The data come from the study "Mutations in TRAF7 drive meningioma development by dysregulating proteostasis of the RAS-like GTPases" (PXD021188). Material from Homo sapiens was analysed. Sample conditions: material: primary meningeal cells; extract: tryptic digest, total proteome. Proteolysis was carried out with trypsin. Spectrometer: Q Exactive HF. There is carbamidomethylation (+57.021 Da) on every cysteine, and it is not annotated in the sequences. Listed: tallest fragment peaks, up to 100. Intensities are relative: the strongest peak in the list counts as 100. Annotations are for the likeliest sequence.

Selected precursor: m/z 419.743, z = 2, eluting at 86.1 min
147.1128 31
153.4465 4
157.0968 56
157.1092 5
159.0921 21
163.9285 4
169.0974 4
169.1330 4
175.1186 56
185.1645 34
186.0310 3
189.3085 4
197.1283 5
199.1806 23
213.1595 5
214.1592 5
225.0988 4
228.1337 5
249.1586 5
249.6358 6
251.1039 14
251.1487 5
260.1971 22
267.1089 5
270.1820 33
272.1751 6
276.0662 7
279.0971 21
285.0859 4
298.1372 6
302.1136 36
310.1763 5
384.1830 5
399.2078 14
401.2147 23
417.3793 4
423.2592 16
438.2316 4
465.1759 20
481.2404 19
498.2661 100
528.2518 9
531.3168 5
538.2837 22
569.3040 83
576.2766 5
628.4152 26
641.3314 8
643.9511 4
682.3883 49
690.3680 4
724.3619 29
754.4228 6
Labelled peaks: y1 147.1128 | b2 157.0968 | b3 270.1820 | b4-H2O 399.2078 | y4 569.3040 | y5 682.3883
Ranked matches:
1) GVLM[Oxidation]FKK, speculative
Observed mass: 837.471 Da